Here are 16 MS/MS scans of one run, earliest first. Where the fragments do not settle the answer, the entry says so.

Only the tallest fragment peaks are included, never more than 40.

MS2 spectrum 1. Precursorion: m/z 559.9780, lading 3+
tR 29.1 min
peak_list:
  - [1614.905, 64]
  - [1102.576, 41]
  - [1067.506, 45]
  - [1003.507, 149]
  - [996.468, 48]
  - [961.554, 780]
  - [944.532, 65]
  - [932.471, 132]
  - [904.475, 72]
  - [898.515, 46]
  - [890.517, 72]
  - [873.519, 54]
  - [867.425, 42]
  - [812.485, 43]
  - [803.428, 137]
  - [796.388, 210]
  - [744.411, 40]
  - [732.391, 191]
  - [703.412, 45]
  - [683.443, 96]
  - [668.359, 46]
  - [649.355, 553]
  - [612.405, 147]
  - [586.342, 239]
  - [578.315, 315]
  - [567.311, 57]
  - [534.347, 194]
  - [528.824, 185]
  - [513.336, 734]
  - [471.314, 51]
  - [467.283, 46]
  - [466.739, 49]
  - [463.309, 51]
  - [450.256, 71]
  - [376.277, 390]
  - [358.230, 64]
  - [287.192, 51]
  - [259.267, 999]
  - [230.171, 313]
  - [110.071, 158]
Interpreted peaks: 703.412: y6, 873.519: y8, 567.311: b3, 668.359: b4, 110.071: imm H, 230.171: whole tag
Possible peptides: {"[TMT6plex]-HAETHGITITVNR": "probable"}
Apparently also in the isolation window: [TMT6plex]-GALDASK[TMT6plex], 2+, precursor 560.34. Ions: 358.230: b2, 376.277: y1, 463.309: y2, 471.314: b3, 534.347: y3, 586.342: b4, 744.411: b6

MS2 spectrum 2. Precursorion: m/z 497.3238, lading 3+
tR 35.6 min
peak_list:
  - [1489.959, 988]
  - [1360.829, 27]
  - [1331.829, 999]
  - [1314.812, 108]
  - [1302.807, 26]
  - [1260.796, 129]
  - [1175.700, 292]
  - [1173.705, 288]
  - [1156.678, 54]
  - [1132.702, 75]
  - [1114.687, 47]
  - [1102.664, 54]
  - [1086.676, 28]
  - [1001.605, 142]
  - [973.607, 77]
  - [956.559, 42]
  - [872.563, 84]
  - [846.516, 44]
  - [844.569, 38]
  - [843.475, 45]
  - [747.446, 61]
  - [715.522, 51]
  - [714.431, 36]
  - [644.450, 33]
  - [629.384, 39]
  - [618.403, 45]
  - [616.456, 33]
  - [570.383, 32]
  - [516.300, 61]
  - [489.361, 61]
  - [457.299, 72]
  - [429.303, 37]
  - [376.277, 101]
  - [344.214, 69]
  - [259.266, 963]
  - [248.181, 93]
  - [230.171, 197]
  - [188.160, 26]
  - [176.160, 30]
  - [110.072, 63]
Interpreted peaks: 376.277: y1, 489.361: y2, 618.403: y3, 747.446: y4, 846.516: y5, 644.450: b2, 872.563: b4, 1001.605: b5, 1114.687: b6, 616.456: a2, 715.522: a3, 844.569: a4, 973.607: a5, 1489.959: prec, 230.171: whole tag
Possible peptides: {"[TMT6plex]-GK[TMT6plex]VEELK[TMT6plex]": "probable"}

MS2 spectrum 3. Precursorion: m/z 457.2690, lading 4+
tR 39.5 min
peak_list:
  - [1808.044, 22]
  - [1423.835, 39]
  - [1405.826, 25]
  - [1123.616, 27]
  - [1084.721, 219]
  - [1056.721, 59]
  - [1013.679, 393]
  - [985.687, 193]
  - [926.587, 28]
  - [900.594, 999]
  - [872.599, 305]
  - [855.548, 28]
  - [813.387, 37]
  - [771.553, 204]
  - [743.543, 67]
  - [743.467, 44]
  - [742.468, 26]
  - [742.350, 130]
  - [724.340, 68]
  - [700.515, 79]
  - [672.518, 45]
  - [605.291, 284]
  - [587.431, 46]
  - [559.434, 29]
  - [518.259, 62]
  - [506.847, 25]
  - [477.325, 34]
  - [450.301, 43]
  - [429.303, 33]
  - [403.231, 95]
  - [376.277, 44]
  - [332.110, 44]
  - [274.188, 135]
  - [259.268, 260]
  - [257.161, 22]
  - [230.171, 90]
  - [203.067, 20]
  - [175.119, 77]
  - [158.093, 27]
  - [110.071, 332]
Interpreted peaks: 175.119: y1, 274.188: y2, 403.231: y3, 518.259: y4, 605.291: y5, 742.350: y6, 813.387: y7, 587.431: b1, 700.515: b2, 771.553: b3, 900.594: b4, 1013.679: b5, 1084.721: b6, 1423.835: b9, 158.093: y1-NH3, 257.161: y2-NH3, 724.340: y6-H2O, 1405.826: b9-H2O, 559.434: a1, 672.518: a2, 872.599: a4, 985.687: a5, 1056.721: a6, 203.067: int SD, 332.110: int SDE, 110.071: imm H, 230.171: whole tag
Possible peptides: {"[TMT6plex]-K[TMT6plex]LAELAHSDEVR": "confident"}

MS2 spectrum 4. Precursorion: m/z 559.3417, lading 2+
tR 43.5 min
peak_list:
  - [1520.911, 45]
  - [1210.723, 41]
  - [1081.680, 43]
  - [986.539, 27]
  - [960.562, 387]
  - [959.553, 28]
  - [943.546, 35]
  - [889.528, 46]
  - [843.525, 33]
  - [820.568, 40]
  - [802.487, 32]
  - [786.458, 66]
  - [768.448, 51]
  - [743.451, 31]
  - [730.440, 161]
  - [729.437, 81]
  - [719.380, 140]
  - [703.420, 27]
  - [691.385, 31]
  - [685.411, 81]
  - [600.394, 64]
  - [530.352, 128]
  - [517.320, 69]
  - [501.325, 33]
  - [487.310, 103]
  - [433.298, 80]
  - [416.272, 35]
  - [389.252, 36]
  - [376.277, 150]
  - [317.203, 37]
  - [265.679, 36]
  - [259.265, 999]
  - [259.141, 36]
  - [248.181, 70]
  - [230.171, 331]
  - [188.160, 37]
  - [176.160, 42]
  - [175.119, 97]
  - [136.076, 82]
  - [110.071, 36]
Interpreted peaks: 175.119: y1, 389.252: y3, 317.203: b1, 416.272: b2, 487.310: b3, 600.394: b4, 729.437: b5, 259.141: y2-NH3, 230.171: whole tag
Possible peptides: {"[TMT6plex]-SVAIEITR": "probable"}

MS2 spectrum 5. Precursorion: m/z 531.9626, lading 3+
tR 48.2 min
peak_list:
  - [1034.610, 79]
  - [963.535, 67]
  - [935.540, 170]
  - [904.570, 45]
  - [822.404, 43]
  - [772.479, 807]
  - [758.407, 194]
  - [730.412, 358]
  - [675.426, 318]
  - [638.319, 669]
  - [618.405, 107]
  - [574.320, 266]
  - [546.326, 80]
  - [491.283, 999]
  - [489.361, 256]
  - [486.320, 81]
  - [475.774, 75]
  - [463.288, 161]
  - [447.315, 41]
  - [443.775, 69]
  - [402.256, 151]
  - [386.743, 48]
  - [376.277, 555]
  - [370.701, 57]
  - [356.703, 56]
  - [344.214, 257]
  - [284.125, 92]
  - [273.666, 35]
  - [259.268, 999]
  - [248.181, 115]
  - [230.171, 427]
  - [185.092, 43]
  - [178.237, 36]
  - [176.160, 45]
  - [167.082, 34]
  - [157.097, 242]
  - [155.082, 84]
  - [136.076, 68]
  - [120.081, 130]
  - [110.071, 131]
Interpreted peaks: 376.277: y1, 489.361: y2, 618.405: y3, 675.426: y4, 772.479: y5, 386.743: y5++, 344.214: b1, 491.283: b2, 638.319: b3, 822.404: b5, 574.320: b3-CH4SO, 758.407: b5-CH4SO, 463.288: a2, 155.082: int PG, 157.097: int PS-CO, 167.082: int PS-H2O, 185.092: int PS, 284.125: int PGE, 120.081: imm F, 230.171: whole tag
Possible peptides: {"[TMT6plex]-NFM[Oxidation]PSPGEIK[TMT6plex]": "confident"}

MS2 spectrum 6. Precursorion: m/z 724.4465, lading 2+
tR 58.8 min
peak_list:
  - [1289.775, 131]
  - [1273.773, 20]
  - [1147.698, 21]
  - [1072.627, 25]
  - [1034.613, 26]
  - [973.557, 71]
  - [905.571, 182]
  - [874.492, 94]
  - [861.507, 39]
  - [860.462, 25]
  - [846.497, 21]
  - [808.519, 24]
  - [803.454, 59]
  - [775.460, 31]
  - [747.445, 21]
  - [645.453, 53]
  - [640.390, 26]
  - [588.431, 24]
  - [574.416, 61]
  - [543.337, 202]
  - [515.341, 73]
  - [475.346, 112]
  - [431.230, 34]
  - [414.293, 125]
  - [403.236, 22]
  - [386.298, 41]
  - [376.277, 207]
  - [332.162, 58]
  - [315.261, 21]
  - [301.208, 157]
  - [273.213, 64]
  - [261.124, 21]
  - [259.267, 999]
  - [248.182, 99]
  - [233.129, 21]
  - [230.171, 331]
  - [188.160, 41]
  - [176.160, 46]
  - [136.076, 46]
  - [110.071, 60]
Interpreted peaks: 376.277: y1, 475.346: y2, 588.431: y3, 860.462: b6, 973.557: b7, 1072.627: b8, 230.171: whole tag
Possible peptides: {"[TMT6plex]-SETALELVK[TMT6plex]": "probable"}

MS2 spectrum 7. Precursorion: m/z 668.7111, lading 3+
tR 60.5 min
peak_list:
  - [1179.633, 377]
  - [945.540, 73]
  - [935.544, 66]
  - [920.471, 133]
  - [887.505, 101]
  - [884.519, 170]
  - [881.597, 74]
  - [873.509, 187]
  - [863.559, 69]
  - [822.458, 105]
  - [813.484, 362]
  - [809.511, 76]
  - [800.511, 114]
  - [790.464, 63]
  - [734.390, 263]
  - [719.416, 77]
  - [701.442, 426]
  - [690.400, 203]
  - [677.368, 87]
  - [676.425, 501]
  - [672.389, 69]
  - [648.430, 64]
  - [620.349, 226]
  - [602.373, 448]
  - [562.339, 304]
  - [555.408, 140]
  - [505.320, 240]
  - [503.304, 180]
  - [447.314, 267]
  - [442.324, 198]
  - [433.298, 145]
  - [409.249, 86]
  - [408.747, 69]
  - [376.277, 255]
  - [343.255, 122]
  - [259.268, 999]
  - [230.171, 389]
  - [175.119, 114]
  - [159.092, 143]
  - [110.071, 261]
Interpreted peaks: 376.277: y1, 505.320: y2, 343.255: b1, 676.425: b4, 813.484: b5, 884.519: b6, 648.430: a4, 110.071: imm H, 230.171: whole tag
Possible peptides: {"[TMT6plex]-IGYLHAYAPAVNEK[TMT6plex]": "probable"}

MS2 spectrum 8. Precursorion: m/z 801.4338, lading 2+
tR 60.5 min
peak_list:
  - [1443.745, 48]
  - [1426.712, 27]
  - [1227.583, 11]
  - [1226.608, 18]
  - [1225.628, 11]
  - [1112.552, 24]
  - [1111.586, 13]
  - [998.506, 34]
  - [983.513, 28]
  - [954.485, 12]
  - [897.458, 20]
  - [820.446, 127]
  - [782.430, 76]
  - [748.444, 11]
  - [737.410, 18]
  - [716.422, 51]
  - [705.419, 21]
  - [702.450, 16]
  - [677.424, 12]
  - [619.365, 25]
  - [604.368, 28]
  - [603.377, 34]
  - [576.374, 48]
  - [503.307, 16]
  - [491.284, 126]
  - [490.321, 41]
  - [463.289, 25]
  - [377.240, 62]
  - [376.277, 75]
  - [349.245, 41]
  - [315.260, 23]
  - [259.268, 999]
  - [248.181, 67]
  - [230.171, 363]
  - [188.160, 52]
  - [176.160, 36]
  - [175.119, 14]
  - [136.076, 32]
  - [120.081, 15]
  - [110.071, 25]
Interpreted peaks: 376.277: y1, 490.321: y2, 619.365: y3, 782.430: y4, 897.458: y5, 998.506: y6, 1111.586: y7, 1225.628: y8, 377.240: b1, 491.284: b2, 604.368: b3, 705.419: b4, 820.446: b5, 983.513: b6, 1112.552: b7, 349.245: a1, 463.289: a2, 576.374: a3, 677.424: a4, 120.081: imm F, 136.076: imm Y, 230.171: whole tag
Possible peptides: {"[TMT6plex]-FNITDYENK[TMT6plex]": "confident"}

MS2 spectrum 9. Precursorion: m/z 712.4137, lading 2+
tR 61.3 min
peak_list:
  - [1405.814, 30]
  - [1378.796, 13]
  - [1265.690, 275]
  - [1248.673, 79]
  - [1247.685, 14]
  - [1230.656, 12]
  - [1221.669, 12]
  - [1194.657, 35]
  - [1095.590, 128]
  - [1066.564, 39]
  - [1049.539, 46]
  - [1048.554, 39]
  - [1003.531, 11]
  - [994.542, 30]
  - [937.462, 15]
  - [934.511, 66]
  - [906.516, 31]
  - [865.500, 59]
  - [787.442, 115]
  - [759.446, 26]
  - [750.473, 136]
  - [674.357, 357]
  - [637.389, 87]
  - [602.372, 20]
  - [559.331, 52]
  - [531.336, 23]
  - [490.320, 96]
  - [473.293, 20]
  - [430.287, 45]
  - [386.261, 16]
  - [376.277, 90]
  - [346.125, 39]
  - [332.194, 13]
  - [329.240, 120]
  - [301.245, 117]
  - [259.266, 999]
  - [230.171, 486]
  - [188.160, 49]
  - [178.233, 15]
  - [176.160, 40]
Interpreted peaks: 376.277: y1, 490.320: y2, 637.389: y3, 750.473: y4, 865.500: y5, 994.542: y6, 1095.590: y7, 329.240: b1, 430.287: b2, 559.331: b3, 674.357: b4, 787.442: b5, 934.511: b6, 1048.554: b7, 473.293: y2-NH3, 301.245: a1, 531.336: a3, 759.446: a5, 906.516: a6, 346.125: int TED, 230.171: whole tag
Possible peptides: {"[TMT6plex]-VTEDLFNK[TMT6plex]": "confident"}

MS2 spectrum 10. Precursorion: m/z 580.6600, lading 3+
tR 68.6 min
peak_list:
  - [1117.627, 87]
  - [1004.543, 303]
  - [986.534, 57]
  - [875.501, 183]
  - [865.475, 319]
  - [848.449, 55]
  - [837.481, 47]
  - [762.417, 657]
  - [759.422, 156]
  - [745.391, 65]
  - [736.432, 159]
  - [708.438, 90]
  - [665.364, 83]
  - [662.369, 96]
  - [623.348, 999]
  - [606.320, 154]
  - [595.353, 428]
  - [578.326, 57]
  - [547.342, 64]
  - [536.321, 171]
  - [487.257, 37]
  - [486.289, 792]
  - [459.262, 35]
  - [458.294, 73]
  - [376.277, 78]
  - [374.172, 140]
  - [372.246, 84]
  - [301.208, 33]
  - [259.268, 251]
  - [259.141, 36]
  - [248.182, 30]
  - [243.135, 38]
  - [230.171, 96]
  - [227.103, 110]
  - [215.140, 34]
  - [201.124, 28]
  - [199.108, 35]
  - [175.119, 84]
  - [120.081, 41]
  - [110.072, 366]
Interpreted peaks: 175.119: y1, 536.321: y4, 665.364: y5, 762.417: y6, 875.501: y7, 1004.543: y8, 1117.627: y9, 301.208: b1, 372.246: b2, 486.289: b3, 623.348: b4, 736.432: b5, 865.475: b6, 259.141: y2-NH3, 745.391: y6-NH3, 986.534: y8-H2O, 606.320: b4-NH3, 848.449: b6-NH3, 458.294: a3, 595.353: a4, 708.438: a5, 837.481: a6, 199.108: int PE-CO, 215.140: int LT, 227.103: int PE, 243.135: int LE, 374.172: int PEF, 487.257: int IPEF, 110.072: imm H, 120.081: imm F, 230.171: whole tag
Possible peptides: {"[TMT6plex]-AANHLEIPEFLTR": "confident"}

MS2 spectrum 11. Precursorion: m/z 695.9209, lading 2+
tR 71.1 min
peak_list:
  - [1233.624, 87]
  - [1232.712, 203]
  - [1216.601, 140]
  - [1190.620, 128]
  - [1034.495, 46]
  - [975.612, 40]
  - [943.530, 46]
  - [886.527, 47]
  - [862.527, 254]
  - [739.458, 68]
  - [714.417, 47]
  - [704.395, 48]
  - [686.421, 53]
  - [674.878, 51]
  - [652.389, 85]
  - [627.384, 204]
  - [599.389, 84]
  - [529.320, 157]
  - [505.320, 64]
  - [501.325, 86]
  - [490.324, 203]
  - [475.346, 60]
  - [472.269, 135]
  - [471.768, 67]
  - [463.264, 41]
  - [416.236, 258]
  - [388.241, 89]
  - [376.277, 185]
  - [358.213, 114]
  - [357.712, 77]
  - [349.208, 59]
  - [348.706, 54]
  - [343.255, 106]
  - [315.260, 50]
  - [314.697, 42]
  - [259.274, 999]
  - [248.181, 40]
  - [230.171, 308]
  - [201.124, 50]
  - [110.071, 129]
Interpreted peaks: 376.277: y1, 505.320: y2, 652.389: y3, 862.527: y5, 975.612: y6, 416.236: b2, 529.320: b3, 739.458: b5, 886.527: b6, 388.241: a2, 501.325: a3, 358.213: int PLF, 230.171: whole tag
Possible peptides: {"[TMT6plex]-GELPLFEK[TMT6plex]": "confident"}

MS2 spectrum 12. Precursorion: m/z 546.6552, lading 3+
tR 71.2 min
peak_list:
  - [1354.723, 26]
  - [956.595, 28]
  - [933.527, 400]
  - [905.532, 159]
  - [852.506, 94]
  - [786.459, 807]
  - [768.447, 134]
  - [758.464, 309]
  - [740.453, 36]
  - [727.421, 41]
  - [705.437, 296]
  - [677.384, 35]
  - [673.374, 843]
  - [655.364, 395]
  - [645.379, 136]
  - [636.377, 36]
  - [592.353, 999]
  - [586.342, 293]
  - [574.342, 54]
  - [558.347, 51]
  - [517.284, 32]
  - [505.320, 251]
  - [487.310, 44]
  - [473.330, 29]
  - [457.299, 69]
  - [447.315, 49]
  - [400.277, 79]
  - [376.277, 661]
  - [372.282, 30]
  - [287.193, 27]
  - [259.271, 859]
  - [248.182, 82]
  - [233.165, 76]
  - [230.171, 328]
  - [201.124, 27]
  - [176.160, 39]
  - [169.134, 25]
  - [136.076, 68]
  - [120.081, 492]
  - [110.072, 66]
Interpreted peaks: 376.277: y1, 505.320: y2, 592.353: y3, 705.437: y4, 852.506: y5, 287.193: b1, 400.277: b2, 457.299: b3, 586.342: b4, 673.374: b5, 786.459: b6, 933.527: b7, 487.310: y2-H2O, 574.342: y3-H2O, 655.364: b5-H2O, 768.447: b6-H2O, 372.282: a2, 558.347: a4, 645.379: a5, 758.464: a6, 905.532: a7, 201.124: int SL, 120.081: imm F, 230.171: whole tag
Possible peptides: {"[TMT6plex]-GIGESLFISEK[TMT6plex]": "confident"}

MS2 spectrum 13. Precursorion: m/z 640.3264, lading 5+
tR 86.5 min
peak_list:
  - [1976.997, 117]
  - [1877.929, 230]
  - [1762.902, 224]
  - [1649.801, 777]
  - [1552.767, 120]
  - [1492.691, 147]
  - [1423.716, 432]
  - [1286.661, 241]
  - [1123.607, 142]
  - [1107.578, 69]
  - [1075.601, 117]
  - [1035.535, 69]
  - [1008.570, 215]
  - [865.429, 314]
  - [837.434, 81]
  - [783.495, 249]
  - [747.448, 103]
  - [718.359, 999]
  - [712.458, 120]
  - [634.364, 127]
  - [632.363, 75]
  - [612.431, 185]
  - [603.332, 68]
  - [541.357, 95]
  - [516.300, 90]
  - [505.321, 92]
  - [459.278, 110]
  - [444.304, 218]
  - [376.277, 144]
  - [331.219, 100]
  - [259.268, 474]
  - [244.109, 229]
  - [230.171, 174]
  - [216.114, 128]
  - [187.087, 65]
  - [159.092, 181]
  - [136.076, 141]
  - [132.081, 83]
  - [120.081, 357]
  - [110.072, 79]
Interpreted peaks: 1008.570: y6, 1123.607: y7, 1286.661: y8, 1423.716: y9, 1552.767: y10, 1762.902: y12, 1877.929: y13, 1976.997: y14, 331.219: b1, 459.278: b3, 516.300: b4, 603.332: b5, 718.359: b6, 865.429: b7, 1035.535: b9, 837.434: a7, 216.114: int GW-CO, 244.109: int GW, 110.072: imm H, 120.081: imm F, 136.076: imm Y, 159.092: imm W, 230.171: whole tag
Possible peptides: {"[TMT6plex]-TGAGSDFLGWVDLPEHYDK[TMT6plex]EEFAR": "confident"}
Apparently also in the isolation window: [TMT6plex]-GIALAGAYEVLEEK[TMT6plex], 3+, precursor 641.04. Ions: 376.277: y1, 505.321: y2, 634.364: y3, 712.458: b6, 747.448: y4, 783.495: b7, 1075.601: b9

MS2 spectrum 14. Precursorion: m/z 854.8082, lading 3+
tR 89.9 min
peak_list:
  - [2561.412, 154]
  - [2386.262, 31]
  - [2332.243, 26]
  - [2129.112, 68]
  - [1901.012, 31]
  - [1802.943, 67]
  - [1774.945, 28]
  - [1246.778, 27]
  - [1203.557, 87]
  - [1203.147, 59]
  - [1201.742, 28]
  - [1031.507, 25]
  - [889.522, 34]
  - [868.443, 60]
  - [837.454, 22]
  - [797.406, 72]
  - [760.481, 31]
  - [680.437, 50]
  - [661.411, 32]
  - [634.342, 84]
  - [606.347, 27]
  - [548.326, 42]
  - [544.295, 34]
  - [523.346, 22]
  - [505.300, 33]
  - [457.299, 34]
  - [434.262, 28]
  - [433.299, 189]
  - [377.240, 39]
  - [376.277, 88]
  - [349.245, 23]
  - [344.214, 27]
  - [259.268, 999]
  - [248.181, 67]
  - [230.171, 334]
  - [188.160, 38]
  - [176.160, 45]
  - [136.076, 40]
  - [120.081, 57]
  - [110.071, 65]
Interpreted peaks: 376.277: y1, 433.299: y2, 548.326: y3, 661.411: y4, 760.481: y5, 889.522: y6, 1246.778: y7, 680.437: y8++, 377.240: b1, 434.262: b2, 505.300: b3, 634.342: b4, 797.406: b5, 868.443: b6, 1031.507: b7, 1203.557: b9, 837.454: b11++, 1802.943: b12, 349.245: a1, 606.347: a4, 1774.945: a12, 120.081: imm F, 136.076: imm Y, 230.171: whole tag
Possible peptides: {"[TMT6plex]-FGAEYAYGDIK[TMT6plex]EVIDGK[TMT6plex]": "confident"}

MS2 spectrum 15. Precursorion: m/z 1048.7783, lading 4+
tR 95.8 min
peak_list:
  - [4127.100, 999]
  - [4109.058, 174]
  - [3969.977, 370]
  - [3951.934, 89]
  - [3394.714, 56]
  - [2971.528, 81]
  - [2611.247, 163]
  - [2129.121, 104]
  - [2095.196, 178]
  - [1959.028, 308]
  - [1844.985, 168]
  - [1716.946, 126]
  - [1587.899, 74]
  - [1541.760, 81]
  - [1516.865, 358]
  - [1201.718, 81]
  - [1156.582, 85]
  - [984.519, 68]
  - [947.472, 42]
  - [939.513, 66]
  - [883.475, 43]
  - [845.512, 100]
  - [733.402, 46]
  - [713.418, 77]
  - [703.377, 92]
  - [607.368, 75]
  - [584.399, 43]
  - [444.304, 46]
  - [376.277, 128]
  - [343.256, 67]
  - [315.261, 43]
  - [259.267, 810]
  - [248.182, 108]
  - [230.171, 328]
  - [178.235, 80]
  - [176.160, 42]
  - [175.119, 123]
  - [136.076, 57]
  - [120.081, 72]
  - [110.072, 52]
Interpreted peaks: 175.119: y1, 444.304: b2, 607.368: b3, 1201.718: b8, 1516.865: b11, 1587.899: b12, 1716.946: b13, 733.402: y6-CH4SO, 1156.582: y9-CH4SO, 1541.760: y12-CH4SO, 845.512: b5-NH3, 120.081: imm F, 136.076: imm Y, 230.171: whole tag
Possible peptides: {"[TMT6plex]-TIYVRPLEVTDAEENLGLQSENRDFFEQFSM[Oxidation]IR": "possible"}

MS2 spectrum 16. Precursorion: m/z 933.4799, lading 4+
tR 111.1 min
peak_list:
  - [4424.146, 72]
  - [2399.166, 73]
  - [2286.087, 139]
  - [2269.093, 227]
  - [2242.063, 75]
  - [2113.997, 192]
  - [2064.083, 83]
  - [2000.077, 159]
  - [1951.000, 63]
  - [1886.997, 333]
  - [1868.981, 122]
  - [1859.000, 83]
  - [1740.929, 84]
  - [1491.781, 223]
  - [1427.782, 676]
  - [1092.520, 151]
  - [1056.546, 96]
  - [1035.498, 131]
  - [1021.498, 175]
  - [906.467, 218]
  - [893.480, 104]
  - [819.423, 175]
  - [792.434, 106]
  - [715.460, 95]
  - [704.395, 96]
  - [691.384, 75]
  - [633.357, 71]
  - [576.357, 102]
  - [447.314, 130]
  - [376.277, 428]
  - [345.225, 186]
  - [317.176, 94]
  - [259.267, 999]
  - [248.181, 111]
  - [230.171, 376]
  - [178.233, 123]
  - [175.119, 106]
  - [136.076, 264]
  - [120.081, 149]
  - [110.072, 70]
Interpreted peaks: 175.119: y1, 345.225: y3, 906.467: y8, 1021.498: y9, 1491.781: b9, 1951.000: b13, 2064.083: b14, 1427.782: b9-CH4SO, 1886.997: b13-CH4SO, 2000.077: b14-CH4SO, 120.081: imm F, 136.076: imm Y, 230.171: whole tag
Possible peptides: {"[TMT6plex]-LM[Oxidation]AEAEK[TMT6plex]EDPFSQLYLQEIDGFIEDGLR": "probable"}

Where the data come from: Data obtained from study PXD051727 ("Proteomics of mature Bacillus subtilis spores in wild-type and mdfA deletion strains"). Organism(s): Bacillus subtilis PY79. Sample details: strain: PY79; material: mature spores; extract: high pH reversed-phase peptide fraction; fraction: 4. Cleavage enzyme: trypsin. The measurements were made on Orbitrap Fusion.